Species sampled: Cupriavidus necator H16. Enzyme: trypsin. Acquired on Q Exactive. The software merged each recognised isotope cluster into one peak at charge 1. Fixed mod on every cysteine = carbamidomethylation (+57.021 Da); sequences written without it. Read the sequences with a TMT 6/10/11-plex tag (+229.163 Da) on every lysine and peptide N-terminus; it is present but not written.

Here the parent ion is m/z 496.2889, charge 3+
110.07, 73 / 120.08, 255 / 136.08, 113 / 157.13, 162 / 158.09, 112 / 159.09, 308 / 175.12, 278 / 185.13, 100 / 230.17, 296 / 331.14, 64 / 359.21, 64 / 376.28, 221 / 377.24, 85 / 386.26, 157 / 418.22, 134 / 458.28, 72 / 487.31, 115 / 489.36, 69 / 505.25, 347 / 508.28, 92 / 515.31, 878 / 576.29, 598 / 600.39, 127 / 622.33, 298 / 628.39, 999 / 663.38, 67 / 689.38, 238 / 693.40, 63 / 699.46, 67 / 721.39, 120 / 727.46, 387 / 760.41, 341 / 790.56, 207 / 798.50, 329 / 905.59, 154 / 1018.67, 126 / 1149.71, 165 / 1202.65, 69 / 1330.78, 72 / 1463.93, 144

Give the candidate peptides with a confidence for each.
GVELVALASGWR
Match confidence: secure
Also possible: nothing close

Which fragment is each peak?
157.13 int(AL-CO)
158.09 y1-NH3
159.09 Imm-W
175.12 y1
185.13 int(AL)
230.17 cleaved tag
331.14 int(SGW)
386.26 b2
418.22 y3
487.31 a3
505.25 y4
515.31 b3
576.29 y5
600.39 a4
628.39 b4
689.38 y6
699.46 a5
727.46 b5
760.41 y7
798.50 b6

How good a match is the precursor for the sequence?
Referenced to the computed m/z of 496.2908, the error is -3.9 ppm.